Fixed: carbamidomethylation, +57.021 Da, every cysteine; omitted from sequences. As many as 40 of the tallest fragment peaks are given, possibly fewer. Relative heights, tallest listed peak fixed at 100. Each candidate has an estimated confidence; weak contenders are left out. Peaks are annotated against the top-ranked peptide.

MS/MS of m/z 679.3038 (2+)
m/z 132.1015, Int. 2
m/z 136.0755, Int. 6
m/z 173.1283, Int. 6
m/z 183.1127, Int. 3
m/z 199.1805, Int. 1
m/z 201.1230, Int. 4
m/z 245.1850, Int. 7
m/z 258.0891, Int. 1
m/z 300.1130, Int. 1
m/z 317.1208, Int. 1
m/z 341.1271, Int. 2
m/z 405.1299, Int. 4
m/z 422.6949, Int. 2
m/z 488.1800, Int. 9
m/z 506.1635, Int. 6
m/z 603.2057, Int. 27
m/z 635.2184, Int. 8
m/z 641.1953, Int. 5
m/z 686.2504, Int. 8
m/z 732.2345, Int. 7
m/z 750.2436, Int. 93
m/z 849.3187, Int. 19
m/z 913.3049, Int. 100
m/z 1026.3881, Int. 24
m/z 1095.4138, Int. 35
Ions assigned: 132.10 [y1] | 245.19 [y2] | 405.13 [b3] | 635.22 [b5] | 750.24 [b6] | 913.30 [b7] | 1026.39 [b8] | 341.13 [b3-CH4SO] | 732.23 [b6-H2O] | 1095.41 [b9-H2O] | 173.13 [int LS-CO] | 183.11 [int LS-H2O] | 201.12 [int LS] | 258.09 [int PC] | 488.18 [int PCTE] | 603.21 [int PCTED] | 136.08 [imm Y]
Candidates: {"M(ox)PCTEDYLSLI": "75%", "MP(ox)CTEDYLSLI": "20%"}
Localization is not certain.
Species: Bos taurus | Neutral mass: 1356.593 Da

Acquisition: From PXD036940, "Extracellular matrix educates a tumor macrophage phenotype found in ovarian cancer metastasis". Organism of origin: Homo sapiens. Recorded for this sample: clinical group: ovarian cancer metastasis; extract: ECM enrichment, urea solubilization, trypsin digest. Digestion was done with trypsin. Mass spectrometer: Q Exactive.